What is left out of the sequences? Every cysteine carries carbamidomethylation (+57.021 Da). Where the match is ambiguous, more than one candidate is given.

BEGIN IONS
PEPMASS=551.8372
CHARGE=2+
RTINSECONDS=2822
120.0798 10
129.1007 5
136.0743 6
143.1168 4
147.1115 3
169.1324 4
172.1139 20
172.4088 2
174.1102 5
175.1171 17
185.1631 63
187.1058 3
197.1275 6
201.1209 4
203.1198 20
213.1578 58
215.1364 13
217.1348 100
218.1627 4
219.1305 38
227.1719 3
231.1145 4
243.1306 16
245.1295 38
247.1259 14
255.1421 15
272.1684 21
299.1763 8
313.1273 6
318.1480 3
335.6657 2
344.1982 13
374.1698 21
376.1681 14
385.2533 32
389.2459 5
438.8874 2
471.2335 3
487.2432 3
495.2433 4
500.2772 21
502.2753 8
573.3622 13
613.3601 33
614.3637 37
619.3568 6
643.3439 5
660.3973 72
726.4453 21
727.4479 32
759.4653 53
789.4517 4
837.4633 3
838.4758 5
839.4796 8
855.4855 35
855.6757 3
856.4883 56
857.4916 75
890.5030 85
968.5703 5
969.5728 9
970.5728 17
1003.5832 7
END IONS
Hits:
* VLMVSALITR (confidence 0.99)
Calculated mass: 1101.6580 Da; Precursor error: +1.7 ppm; Explained intensity: 31%; Backbone bonds with an ion: 7 of 9; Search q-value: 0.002; Precursor neutral mass: 1101.660 Da; Residues whose order the peaks leave open: A6-L7, I8-T9
Fragment assignments: {"175.1171": "y(1)", "185.1631": "a(2)", "213.1578": "b(2)", "344.1982": "b(3)", "389.2459": "y(3)", "573.3622": "y(5)", "660.3973": "y(6)", "759.4653": "y(7)", "890.5030": "y(8)", "1003.5832": "y(9)"}

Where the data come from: Proteins were digested with trypsin. Instrument: Orbitrap Exploris 480, HCD.